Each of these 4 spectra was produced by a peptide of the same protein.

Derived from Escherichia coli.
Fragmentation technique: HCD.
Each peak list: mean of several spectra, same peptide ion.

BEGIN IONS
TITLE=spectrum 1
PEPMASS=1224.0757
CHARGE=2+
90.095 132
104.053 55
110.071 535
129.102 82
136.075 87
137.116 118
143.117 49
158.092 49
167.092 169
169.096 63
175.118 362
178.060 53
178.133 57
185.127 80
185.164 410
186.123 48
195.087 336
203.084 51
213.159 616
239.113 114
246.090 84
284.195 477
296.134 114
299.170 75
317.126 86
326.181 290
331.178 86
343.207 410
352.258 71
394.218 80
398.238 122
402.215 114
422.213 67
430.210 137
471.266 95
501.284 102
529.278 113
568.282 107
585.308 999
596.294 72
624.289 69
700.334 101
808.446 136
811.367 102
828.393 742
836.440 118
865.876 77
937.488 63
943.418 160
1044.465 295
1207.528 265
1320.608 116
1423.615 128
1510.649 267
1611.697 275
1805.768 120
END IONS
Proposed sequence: LVAMGGIGHTSCLYTDQDNQPAR
Reliability: 0.99
Other candidates: -
Marked peaks:
| m/z | ion |
|---|---|
| 175.118 | y1 |
| 343.207 | y3 |
| 471.266 | y4 |
| 585.308 | y5 |
| 700.334 | y6 |
| 828.393 | y7 |
| 943.418 | y8 |
| 1044.465 | y9 |
| 1207.528 | y10 |
| 1320.608 | y11 |
| 1423.615 | y12 |
| 1510.649 | y13 |
| 1611.697 | y14 |
| 1805.768 | y16 |
| 213.159 | b2 |
| 284.195 | b3 |
| 529.278 | b6 |
| 836.440 | b9 |
| 937.488 | b10 |
| 158.092 | y1-NH3 |
| 326.181 | y3-NH3 |
| 568.282 | y5-NH3 |
| 811.367 | y7-NH3 |
| 185.164 | a2 |
| 501.284 | a6 |
| 808.446 | a9 |
| 167.092 | internal GH-CO |
| 169.096 | internal PA |
| 195.087 | internal GH |
| 203.084 | internal AM |
| 239.113 | internal HT |
| 246.090 | internal MGG |
| 296.134 | internal GHT |
| 317.126 | internal AMGG |
| 104.053 | imm. M |
| 110.071 | imm. H |
| 136.075 | imm. Y |

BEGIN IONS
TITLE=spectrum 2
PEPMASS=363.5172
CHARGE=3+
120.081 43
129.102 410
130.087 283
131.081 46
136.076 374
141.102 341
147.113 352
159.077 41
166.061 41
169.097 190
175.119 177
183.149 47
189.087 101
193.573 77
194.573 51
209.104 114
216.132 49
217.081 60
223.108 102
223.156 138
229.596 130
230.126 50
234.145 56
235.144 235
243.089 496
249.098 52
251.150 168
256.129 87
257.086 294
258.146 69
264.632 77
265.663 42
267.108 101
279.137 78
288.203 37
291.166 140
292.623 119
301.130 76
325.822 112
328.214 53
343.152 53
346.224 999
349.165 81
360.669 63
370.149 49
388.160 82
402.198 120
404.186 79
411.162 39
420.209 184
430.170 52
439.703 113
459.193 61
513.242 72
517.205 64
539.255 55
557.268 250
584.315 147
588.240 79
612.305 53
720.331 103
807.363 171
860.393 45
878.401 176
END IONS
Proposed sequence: LPASYHEGSK
Reliability: 0.99
Other candidates: -
Marked peaks:
| m/z | ion |
|---|---|
| 147.113 | y1 |
| 234.145 | y2 |
| 291.166 | y3 |
| 420.209 | y4 |
| 557.268 | y5 |
| 279.137 | y5++ |
| 720.331 | y6 |
| 360.669 | y6++ |
| 807.363 | y7 |
| 404.186 | y7++ |
| 878.401 | y8 |
| 439.703 | y8++ |
| 325.822 | y9+++ |
| 129.102 | y1-H2O |
| 130.087 | y1-NH3 |
| 216.132 | y2-H2O |
| 402.198 | y4-H2O |
| 539.255 | y5-H2O |
| 860.393 | y8-H2O |
| 183.149 | a2 |
| 256.129 | internal PAS |
| 370.149 | internal SYH-H2O |
| 388.160 | internal SYH |
| 411.162 | internal HEGS |
| 430.170 | internal YHE |
| 459.193 | internal ASYH |
| 517.205 | internal SYHE |
| 136.076 | imm. Y |

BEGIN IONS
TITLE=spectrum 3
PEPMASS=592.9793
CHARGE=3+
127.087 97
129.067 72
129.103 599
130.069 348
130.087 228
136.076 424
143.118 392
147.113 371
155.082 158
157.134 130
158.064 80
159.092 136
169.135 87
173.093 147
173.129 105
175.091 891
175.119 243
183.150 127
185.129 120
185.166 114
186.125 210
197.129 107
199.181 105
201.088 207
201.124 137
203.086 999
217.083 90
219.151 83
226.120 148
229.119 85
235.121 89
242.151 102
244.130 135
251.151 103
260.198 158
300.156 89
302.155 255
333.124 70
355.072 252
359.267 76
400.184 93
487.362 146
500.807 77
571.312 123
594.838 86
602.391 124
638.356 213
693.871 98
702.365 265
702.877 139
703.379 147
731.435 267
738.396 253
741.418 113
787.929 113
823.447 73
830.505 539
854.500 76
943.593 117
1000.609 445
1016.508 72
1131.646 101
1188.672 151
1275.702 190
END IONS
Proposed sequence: MAVAESGMGIVEDKVIK
Reliability: 0.99
Other candidates: -
Marked peaks:
| m/z | ion |
|---|---|
| 147.113 | y1 |
| 260.198 | y2 |
| 359.267 | y3 |
| 487.362 | y4 |
| 602.391 | y5 |
| 731.435 | y6 |
| 830.505 | y7 |
| 943.593 | y8 |
| 1000.609 | y9 |
| 500.807 | y9++ |
| 1131.646 | y10 |
| 1188.672 | y11 |
| 594.838 | y11++ |
| 1275.702 | y12 |
| 638.356 | y12++ |
| 702.877 | y13++ |
| 738.396 | y14++ |
| 787.929 | y15++ |
| 823.447 | y16++ |
| 203.086 | b2 |
| 302.155 | b3 |
| 129.103 | y1-H2O |
| 130.087 | y1-NH3 |
| 693.871 | y13-H2O++ |
| 175.091 | a2 |
| 173.093 | internal AE-CO |
| 201.088 | internal AE |
| 201.124 | internal VE-CO |
| 217.083 | internal ES |
| 229.119 | internal VE |
| 242.151 | internal AVA |
| 244.130 | internal DK |
| 300.156 | internal VAE |
| 333.124 | internal SGMG |
| 703.379 | y13++ iso1 |

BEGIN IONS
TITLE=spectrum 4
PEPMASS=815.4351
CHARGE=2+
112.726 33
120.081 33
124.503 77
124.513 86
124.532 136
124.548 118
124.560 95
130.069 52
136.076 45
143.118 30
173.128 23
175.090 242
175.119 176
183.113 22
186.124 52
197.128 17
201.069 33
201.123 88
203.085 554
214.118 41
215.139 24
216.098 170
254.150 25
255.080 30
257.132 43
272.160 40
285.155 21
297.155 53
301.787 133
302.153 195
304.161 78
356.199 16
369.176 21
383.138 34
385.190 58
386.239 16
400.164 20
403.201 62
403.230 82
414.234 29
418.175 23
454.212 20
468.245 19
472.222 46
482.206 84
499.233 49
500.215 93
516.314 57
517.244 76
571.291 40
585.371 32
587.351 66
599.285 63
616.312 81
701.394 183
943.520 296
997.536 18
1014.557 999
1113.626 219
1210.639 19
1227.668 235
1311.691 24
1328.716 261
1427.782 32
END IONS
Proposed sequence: MAVTNVAELNALVER
Reliability: 0.99
Other candidates: -
Marked peaks:
| m/z | ion |
|---|---|
| 175.119 | y1 |
| 304.161 | y2 |
| 403.230 | y3 |
| 516.314 | y4 |
| 587.351 | y5 |
| 701.394 | y6 |
| 943.520 | y8 |
| 1014.557 | y9 |
| 1113.626 | y10 |
| 1328.716 | y12 |
| 1427.782 | y13 |
| 203.085 | b2 |
| 302.153 | b3 |
| 403.201 | b4 |
| 517.244 | b5 |
| 616.312 | b6 |
| 997.536 | y9-NH3 |
| 1311.691 | y12-NH3 |
| 385.190 | b4-H2O |
| 499.233 | b5-H2O |
| 500.215 | b5-NH3 |
| 599.285 | b6-NH3 |
| 175.090 | a2 |
| 173.128 | internal VT-CO |
| 183.113 | internal VT-H2O |
| 186.124 | internal NV-CO |
| 201.123 | internal VT |
| 214.118 | internal NV |
| 216.098 | internal TN |
| 254.150 | internal AVT-H2O |
| 272.160 | internal AVT |
| 285.155 | internal NVA |
| 414.234 | internal VTNV |

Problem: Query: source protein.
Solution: Bifunctional aldehyde-alcohol dehydrogenase AdhE (adhE, P0A9Q7).

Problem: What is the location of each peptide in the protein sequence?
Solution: MAVTNVAELNALVER (1-15), MAVAESGMGIVEDKVIK (52-68), LVAMGGIGHTSCLYTDQDNQPAR (359-381), LPASYHEGSK (686-695).

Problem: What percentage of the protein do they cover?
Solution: 7% coverage, from 65 of 891 residues.